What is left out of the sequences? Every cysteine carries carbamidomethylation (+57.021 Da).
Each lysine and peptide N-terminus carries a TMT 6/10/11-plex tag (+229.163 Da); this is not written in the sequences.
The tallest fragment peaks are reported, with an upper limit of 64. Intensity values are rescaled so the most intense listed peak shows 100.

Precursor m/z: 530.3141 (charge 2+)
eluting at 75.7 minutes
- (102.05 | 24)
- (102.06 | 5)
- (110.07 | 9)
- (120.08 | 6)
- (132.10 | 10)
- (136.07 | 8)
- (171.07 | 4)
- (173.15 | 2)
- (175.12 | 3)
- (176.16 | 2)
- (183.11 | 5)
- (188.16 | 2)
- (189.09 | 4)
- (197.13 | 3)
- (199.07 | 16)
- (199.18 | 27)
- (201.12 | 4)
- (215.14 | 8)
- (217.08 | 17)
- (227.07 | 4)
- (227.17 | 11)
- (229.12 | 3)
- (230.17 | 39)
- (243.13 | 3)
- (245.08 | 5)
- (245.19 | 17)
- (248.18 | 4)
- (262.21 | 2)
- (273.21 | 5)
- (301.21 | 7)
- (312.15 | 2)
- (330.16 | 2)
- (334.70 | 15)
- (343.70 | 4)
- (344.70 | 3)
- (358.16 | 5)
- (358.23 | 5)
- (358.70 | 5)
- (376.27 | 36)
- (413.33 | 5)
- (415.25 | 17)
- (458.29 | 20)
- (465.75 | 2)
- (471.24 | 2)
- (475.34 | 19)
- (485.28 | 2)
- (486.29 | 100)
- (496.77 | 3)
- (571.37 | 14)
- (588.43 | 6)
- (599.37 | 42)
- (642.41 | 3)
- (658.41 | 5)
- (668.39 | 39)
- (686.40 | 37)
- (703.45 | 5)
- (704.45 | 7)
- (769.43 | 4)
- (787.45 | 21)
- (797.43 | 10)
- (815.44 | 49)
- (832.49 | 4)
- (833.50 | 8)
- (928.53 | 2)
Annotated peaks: 132.10 (y1 +L) | 245.19 (y2 +L) | 301.21 (b1 +A) | 358.23 (b2 +G) | 415.25 (b3 +G) | 486.29 (b4 +A) | 599.37 (b5 +I) | 686.40 (b6 +S) | 815.44 (b7 +E) | 928.53 (b8 +L) | 227.17 (y2-H2O) | 668.39 (b6-H2O) | 797.43 (b7-H2O) | 273.21 (a1) | 458.29 (a4) | 571.37 (a5) | 658.41 (a6) | 787.45 (a7) | 183.11 (internal-IS-H2O) | 189.09 (internal-SE-CO) | 199.07 (internal-SE-H2O) | 201.12 (internal-IS) | 215.14 (internal-EL-CO) | 217.08 (internal-SE) | 243.13 (internal-EL) | 312.15 (internal-ISE-H2O) | 330.16 (internal-ISE) | 102.05 (Imm-E) | 230.17 (cleaved tag)
Interpretation: AGGAISELL [very strong, 99%]
Modified residues: only the fixed ones; Elemental formula: C44[13C]4H83N10[15N]O15; Precursor mass error: -3.6 ppm; Share of listed intensity explained: 70%; Source protein: Retinoblastoma-binding protein 5 (Rbbp5, Q8BX09); Location: 530-538; Protein's organism: Mus musculus; Stretches of unproven order: none

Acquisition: The sample comes from Mus musculus. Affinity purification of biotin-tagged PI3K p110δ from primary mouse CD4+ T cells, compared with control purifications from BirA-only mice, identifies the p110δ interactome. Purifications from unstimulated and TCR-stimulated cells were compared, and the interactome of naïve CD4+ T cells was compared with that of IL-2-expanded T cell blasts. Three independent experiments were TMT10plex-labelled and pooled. Experimental condition: material: CD4+ T cell blasts; extract: streptavidin affinity purification; mixed: p110δ-AviTag vs control pull-down, unstimulated vs TCR-stimulated. For digestion, trypsin was used. Instrument used: Q Exactive Plus. Fragmentation used: HCD.